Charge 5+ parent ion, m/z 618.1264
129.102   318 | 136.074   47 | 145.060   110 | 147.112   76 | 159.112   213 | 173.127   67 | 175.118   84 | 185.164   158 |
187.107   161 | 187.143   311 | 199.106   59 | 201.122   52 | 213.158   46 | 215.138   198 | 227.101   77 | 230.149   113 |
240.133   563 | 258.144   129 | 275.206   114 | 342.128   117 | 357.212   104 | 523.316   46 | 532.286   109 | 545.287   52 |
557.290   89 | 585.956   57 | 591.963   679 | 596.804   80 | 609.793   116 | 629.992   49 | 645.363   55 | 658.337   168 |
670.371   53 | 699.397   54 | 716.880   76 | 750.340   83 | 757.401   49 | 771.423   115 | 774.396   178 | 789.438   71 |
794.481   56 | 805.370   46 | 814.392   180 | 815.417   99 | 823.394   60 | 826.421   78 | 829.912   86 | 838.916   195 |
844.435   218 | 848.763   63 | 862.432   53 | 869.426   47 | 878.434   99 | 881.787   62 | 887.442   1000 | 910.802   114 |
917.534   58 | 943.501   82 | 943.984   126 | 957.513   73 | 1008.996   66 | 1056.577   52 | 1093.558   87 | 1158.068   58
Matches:
1) [+43.0058]-TLVSVTKEGLELPEDEEEKKKQEEKK [0.99]
Mods: carbamylation on the N-terminus
Calculated monoisotopic mass: 3085.6031 Da
Precursor mass error: -2.4 ppm
Bonds covered: 17 of 25
Protein: Heat shock protein HSP 90-alpha (HSP90AA1, P07900)
Protein positions: 540-565
Marked peaks: 129.102 = y(1)-H2O | 145.060 = b(1) | 147.112 = y(1) | 159.112 = int(VS-CO) | 173.127 = int(VT-CO) | 185.164 = int(LV-CO) | 187.107 = int(VS) | 199.106 = int(PE-CO) | 201.122 = int(VT) | 213.158 = int(LV) | 227.101 = int(PE) | 230.149 = a(2) | 240.133 = b(2)-H2O | 258.144 = b(2) | 275.206 = y(2) | 342.128 = int(PED) | 357.212 = b(3) | 523.316 = y(8)²⁺ | 591.963 = y(14)³⁺ | 716.880 = y(11)²⁺ | 771.423 = y(6)-H2O | 774.396 = y(12)²⁺ | 789.438 = y(6) | 829.912 = y(13)-H2O²⁺ | 838.916 = y(13)²⁺ | 848.763 = y(21)³⁺ | 878.434 = y(14)-H2O²⁺ | 881.787 = y(22)³⁺ | 887.442 = y(14)²⁺ | 910.802 = y(23)³⁺ | 917.534 = y(7) | 943.984 = y(15)²⁺ | 1093.558 = y(18)²⁺ | 1158.068 = y(19)²⁺

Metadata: Derived from Homo sapiens. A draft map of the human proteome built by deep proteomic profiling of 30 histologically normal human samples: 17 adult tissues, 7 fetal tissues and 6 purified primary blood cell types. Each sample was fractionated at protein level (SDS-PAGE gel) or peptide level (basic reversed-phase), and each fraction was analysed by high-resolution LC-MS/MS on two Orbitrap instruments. Experimental condition: clinical group: histologically normal; time: fetal; material: testis; extract: basic reversed-phase peptide fractionation; method: basic reversed-phase fractionation, LTQ Orbitrap Elite; fraction: 24. The digest was prepared with trypsin. Dissociation method: HCD.